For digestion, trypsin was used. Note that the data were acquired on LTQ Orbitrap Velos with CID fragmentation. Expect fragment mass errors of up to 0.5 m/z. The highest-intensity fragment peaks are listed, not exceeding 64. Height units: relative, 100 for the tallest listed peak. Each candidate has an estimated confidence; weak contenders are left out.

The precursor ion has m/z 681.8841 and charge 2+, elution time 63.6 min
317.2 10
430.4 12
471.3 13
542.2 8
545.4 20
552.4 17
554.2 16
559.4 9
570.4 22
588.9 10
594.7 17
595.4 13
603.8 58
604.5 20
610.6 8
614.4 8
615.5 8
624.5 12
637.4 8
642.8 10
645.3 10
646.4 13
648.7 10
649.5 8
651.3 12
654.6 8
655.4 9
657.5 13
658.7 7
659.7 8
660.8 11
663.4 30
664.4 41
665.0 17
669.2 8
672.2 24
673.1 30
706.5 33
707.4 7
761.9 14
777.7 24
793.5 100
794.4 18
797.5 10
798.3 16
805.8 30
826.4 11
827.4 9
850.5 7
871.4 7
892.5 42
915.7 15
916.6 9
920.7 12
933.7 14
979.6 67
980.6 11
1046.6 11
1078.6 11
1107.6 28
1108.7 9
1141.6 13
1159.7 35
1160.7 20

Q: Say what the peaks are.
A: y7 793.5 | y9 979.6 | y11(2+) 603.8 | y8 892.5 | b11 1159.7 | y6 706.5 | p-18(2+) 673.1 | y10 1107.6 | b6 570.4 | b11 13C 1160.7 | y7 13C 794.4 | b6-18 552.4 | b11-18 1141.6 | b5 471.3 | b7 657.5 | y4 430.4 | b10 1046.6 | y9 13C 980.6 | y3 317.2 | y5 559.4 | y10 13C 1108.7 | y6 13C 707.4

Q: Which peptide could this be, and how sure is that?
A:
#1 GVVQSVSFELLGK [99%]

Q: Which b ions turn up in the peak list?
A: b5, b6, b7, b10 and b11.

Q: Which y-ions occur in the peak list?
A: y3, y4, y5, y6, y7, y8, y9, y10 and y11.

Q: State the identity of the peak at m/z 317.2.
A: m/z 317.2 is labelled y3, which refers to the last 3 residues (LGK), charge 1+.